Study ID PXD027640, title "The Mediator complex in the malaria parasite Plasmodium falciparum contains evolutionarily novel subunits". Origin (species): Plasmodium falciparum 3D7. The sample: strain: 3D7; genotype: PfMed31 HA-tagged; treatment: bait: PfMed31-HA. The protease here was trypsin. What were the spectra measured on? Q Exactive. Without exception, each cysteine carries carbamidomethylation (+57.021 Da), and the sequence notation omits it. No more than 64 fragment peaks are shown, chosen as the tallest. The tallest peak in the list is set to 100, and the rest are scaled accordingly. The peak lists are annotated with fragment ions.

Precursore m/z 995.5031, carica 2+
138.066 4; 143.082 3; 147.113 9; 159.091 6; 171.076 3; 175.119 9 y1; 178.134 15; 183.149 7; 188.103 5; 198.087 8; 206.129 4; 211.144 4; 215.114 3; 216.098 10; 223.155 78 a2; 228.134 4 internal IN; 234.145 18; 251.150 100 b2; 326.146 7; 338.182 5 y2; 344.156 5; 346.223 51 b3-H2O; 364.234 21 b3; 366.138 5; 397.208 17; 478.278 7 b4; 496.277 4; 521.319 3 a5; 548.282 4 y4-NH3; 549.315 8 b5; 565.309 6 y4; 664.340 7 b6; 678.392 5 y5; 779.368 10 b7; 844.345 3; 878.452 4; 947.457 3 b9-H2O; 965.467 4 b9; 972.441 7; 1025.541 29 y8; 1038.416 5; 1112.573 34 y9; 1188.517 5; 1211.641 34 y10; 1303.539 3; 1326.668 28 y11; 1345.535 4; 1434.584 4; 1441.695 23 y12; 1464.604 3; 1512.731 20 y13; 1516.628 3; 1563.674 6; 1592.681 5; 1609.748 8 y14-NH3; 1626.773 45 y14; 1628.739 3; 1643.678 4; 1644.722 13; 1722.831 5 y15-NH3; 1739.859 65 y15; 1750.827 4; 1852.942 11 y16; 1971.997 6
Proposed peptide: HLINADDVSPSYINLYR
Assignment confidence: high, 99%
Close rivals: nothing close
Calculated mass: 1988.9956 Da; Precursor error: -2.0 ppm; Intensity explained: 74%; From protein: High molecular weight rhoptry protein 2 (RhopH2, C0H571); Order not shown by the fragments: P10-Y12, N14-L15